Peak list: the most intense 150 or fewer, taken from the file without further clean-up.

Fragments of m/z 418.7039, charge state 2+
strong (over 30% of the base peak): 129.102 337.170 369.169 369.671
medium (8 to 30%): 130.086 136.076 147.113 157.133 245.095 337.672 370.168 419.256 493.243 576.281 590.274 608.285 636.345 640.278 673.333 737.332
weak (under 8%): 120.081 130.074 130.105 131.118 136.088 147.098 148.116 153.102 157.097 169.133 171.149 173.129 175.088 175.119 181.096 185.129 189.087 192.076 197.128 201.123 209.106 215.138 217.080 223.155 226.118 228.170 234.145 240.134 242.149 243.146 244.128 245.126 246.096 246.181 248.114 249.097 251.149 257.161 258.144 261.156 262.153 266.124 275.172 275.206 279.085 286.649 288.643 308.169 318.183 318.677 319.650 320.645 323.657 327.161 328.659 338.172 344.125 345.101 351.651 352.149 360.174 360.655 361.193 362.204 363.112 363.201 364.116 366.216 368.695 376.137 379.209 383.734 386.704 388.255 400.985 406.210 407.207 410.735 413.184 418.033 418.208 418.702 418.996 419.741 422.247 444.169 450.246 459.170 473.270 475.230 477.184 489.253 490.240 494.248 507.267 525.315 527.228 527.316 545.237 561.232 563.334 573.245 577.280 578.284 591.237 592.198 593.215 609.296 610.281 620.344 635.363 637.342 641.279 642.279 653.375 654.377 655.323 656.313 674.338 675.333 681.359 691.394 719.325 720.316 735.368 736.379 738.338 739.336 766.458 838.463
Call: VPM[+15.9949]MTNK (near certain)
PTMs: oxidation on M3; Elemental formula: C34H61N9O11S2; Theoretical neutral mass: 835.3932 Da; Precursor error: +0.1 ppm; Bond coverage: 6 of 6; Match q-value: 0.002; Protein: Serpin peptidase inhibitor, clade D (heparin cofactor), member 1 (serpind1, A0A8C4F9N2); Position in protein: 328-334; Species: Dicentrarchus labrax; Measured neutral mass: 835.393 Da; Residues the ladder does not order: none
Fragment assignments: 129.10 -> y1-H2O | 130.09 -> y1-NH3 | 130.11 -> y1-H2O isotope | 147.11 -> y1 | 148.12 -> y1 isotope | 169.13 -> a2 | 197.13 -> b2 | 243.15 -> y2-H2O | 244.13 -> y2-NH3 | 261.16 -> y2 | 288.64 -> y5-CH4SO(2+) | 320.65 -> y5(2+) | 337.17 -> y6-CH4SO(2+) | 337.67 -> y6-CH4SO(2+) isotope | 338.17 -> y6-CH4SO(2+) 2nd isotope | 360.66 -> y6-NH3(2+) | 362.20 -> y3 | 369.17 -> y6(2+) | 369.67 -> y6(2+) isotope | 370.17 -> y6(2+) 2nd isotope | 376.14 -> PM[+15.9949]M internal | 386.70 -> parent-CH4SO(2+) | 418.70 -> parent(2+) | 475.23 -> y4-H2O | 477.18 -> PM[+15.9949]MT internal | 493.24 -> y4 | 494.25 -> y4 isotope | 576.28 -> y5-CH4SO | 577.28 -> y5-CH4SO isotope | 578.28 -> y5-CH4SO 2nd isotope | 640.28 -> y5 | 641.28 -> y5 isotope | 642.28 -> y5 2nd isotope | 673.33 -> y6-CH4SO | 674.34 -> y6-CH4SO isotope | 719.33 -> y6-H2O | 737.33 -> y6 | 738.34 -> y6 isotope | 739.34 -> y6 2nd isotope

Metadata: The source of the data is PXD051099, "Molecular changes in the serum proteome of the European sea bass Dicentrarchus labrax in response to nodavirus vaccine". Sample organism: Dicentrarchus labrax. Sample conditions: material: blood serum. enzyme=trypsin. MS instrument: Orbitrap Exploris 480.